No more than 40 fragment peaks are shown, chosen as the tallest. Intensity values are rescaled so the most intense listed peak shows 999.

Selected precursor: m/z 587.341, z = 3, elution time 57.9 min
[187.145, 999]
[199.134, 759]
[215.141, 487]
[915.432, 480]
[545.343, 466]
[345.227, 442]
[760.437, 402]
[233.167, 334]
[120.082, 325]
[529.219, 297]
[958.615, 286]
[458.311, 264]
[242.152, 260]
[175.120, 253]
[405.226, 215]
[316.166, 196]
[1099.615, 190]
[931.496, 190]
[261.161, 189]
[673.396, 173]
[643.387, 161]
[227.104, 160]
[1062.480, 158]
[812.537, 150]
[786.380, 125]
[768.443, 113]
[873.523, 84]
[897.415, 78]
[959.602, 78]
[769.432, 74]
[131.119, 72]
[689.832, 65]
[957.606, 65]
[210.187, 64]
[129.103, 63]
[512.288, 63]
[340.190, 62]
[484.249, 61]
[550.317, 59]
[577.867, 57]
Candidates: {"TLFSVLPELSQSLGLR": "99%"}
Modifications: none
Molecular formula: C80H134N20O24
Share of listed intensity explained: 54%
Protein match: Mitochondrial mRNA pseudouridine synthase RPUSD3 (RPUSD3, Q6P087)
Protein's organism: Homo sapiens
Observed mass: 1759.001 Da
Stretches of unproven order: T1-L2, F3-L6, P7-E8, S10-Q11, G14-L15
Ions assigned: 120.082: imm F, 175.120: y1, 187.145: a2, 215.141: b2, 227.104: int(PE), 233.167: int(LF-CO), 261.161: int(LF), 340.190: int(LPE), 345.227: y3, 458.311: y4, 545.343: y5, 550.317: y10²⁺, 643.387: b6-H2O, 760.437: y7, 873.523: y8, 1099.615: y10

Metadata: The specimen is from Homo sapiens. The fragmentation method was HCD.